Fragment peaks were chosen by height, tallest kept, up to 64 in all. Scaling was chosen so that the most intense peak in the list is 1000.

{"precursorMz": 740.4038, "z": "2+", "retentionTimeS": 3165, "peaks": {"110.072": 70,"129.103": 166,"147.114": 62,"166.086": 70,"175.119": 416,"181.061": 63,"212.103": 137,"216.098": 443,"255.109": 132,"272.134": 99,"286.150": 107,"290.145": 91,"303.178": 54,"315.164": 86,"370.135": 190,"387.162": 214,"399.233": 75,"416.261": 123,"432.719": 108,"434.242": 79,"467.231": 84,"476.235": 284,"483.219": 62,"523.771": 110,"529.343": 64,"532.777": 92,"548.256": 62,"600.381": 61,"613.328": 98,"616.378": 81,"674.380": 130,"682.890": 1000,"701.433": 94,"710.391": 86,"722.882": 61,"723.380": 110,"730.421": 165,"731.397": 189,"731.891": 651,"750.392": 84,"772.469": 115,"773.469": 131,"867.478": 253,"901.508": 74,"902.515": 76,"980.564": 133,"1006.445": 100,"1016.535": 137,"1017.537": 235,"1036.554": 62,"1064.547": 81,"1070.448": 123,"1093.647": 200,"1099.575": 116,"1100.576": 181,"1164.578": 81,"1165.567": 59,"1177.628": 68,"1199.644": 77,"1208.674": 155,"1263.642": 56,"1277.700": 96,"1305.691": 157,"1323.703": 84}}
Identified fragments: 110.07 = immonium H | 175.12 = y1 | 255.11 = b2-NH3 | 272.13 = b2 | 286.15 = y2-NH3 | 303.18 = y2 | 315.16 = int(NSL) | 370.14 = b3-NH3 | 387.16 = b3 | 399.23 = y3-NH3 | 416.26 = y3 | 432.72 = b7^2 | 434.24 = y7^2 | 467.23 = b8-H2O^2 | 476.24 = b8^2 | 483.22 = b4-NH3 | 523.77 = b9-H2O^2 | 529.34 = y4 | 532.78 = b9^2 | 613.33 = b5 | 616.38 = y5 | 674.38 = y11-NH3^2 | 682.89 = y11^2 | 730.42 = y6 | 731.40 = precursor-H2O^2 | 731.89 = precursor-NH3^2 | 750.39 = b6 | 867.48 = y7 | 980.56 = y8 | 1036.55 = a9 | 1064.55 = b9 | 1093.65 = y9 | 1177.63 = b10 | 1208.67 = y10 | 1277.70 = a11 | 1305.69 = b11
Call: DRDLLHNSLLQR (99%)
Modifications: none | Chemical formula: C62H106N22O20 | Error: -1.6 ppm | Intensity explained: 66%

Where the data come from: The sample was taken from Homo sapiens. Conditions of this sample: clinical group: histologically normal; time: adult; material: CD8+ T cells; extract: SDS-PAGE gel protein fractionation; method: gel fractionation, LTQ Orbitrap Elite; fraction: 08. The sample was digested using trypsin. Fragmentation was done with HCD.